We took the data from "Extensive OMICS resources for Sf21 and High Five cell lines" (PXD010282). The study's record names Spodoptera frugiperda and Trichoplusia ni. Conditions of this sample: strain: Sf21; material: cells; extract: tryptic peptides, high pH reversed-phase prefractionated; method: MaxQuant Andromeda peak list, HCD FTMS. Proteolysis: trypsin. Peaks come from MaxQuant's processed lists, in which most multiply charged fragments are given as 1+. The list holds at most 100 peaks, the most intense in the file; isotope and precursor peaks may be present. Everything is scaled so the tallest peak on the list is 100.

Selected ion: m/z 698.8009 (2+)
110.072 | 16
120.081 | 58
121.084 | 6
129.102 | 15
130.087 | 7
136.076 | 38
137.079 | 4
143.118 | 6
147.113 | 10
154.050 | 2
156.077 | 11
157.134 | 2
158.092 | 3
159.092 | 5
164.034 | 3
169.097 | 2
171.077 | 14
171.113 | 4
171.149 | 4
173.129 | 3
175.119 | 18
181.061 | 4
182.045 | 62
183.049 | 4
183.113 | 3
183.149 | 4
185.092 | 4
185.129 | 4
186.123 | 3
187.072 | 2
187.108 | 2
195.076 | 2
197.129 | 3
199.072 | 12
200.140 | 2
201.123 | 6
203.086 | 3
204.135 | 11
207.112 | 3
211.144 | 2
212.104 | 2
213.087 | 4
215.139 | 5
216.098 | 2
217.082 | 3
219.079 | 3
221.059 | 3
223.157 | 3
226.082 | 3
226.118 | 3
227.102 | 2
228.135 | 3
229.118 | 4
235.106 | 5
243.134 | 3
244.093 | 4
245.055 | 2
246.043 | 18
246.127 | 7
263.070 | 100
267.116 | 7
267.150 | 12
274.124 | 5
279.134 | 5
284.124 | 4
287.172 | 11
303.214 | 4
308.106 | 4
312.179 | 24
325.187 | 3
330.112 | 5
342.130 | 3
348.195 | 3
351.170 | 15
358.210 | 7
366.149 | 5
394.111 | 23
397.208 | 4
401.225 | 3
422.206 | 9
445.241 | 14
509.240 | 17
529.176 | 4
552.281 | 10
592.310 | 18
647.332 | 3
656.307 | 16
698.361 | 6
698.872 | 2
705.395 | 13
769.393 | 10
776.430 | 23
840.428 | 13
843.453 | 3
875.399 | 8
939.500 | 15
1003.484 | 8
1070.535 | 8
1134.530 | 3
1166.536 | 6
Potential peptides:
#1 DM(ox)MYALFSAM(ox)GK: 0.99
PTMs: oxidation on M2 and oxidation on M10
Elemental formula: C60H93N13O19S3
Theoretical neutral mass: 1395.5873 Da
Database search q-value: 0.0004
Neutral mass: 1395.587 Da
Fragment assignments: y(1) +K = 147.11, y(2) +G = 204.14, y(3) +M(ox) = 351.17, y(4) +A = 422.21, y(5) +S = 509.24, y(6) +F = 656.31, y(7) +L = 769.39, y(8) +A = 840.43, y(9) +Y = 1003.48, y(10) +M = 1134.53, b(2) +DM(ox) = 263.07, b(3) +M = 394.11, y(1)-H2O = 129.10, y(1)-NH3 = 130.09, y(2)-H2O = 186.12, y(2)-NH3 = 187.11, y(3)-CH4SO = 287.17, y(4)-CH4SO = 358.21, y(5)-CH4SO = 445.24, y(6)-CH4SO = 592.31, y(7)-CH4SO = 705.40, y(8)-CH4SO = 776.43, y(9)-CH4SO = 939.50, y(10)-CH4SO = 1070.54, b(2)-CH4SO = 199.07, b(3)-CH4SO = 330.11, internal-MYA = 366.15, immonium F = 120.08, immonium Y = 136.08, immonium F M+1 = 121.08, immonium Y M+1 = 137.08